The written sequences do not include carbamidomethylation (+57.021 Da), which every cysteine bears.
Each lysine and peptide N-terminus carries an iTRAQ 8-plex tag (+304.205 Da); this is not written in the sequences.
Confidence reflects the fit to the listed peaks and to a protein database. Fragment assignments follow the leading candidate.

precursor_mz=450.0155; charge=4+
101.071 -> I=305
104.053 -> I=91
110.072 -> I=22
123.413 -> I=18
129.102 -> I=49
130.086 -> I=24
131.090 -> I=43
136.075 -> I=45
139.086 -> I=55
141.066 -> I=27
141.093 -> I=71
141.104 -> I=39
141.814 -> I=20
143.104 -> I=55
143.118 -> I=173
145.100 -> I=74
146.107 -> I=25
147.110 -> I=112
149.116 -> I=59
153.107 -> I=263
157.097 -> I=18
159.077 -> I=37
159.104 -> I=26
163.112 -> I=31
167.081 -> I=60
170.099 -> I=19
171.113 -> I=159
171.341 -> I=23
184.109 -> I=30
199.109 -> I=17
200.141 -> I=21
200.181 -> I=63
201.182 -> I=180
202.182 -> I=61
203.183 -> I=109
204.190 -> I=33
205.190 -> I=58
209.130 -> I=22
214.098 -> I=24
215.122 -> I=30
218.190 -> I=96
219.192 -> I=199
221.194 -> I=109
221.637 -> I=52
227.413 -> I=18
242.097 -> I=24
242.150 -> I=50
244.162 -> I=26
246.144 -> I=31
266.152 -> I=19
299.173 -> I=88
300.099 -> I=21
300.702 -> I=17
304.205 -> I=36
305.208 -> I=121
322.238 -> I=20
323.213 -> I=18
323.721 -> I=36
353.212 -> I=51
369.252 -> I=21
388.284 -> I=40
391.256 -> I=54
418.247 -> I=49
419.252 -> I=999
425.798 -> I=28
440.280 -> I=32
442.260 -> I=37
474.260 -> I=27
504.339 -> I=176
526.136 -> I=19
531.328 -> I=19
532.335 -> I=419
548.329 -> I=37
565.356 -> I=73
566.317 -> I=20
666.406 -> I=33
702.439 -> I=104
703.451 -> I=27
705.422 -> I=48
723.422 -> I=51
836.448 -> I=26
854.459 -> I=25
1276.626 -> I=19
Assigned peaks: imm Q (101.07); imm M (104.05); cleaved tag (305.21); y4-H2O++ (353.21); a1 (391.26); b1 (419.25); a2 (504.34); b2 (532.34); y2-NH3 (548.33); y2 (565.36); y3 (666.41); b4 (702.44); y4 (723.42); y5-H2O (836.45); y5 (854.46)
Hits:
* NIIGLQMGTNK | secure, 99%
Molecular formula: C64[13C]14H137N21[15N]2O22S
Error: -6.1 ppm
Intensity explained: 43%
Cleavages seen: 7 of 10
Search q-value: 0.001
From protein: Calponin (CNN1, A0A8C2R1S3)
Species: Capra hircus

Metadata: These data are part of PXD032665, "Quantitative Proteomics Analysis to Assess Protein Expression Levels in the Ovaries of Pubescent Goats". Taxonomy: Capra hircus. Recorded for this sample: strain: Anhui white goat; material: ovary; itraq mix: prepubertal and pubertal ovaries. Digestion of the proteins employed trypsin. The instrument used was Q Exactive HF.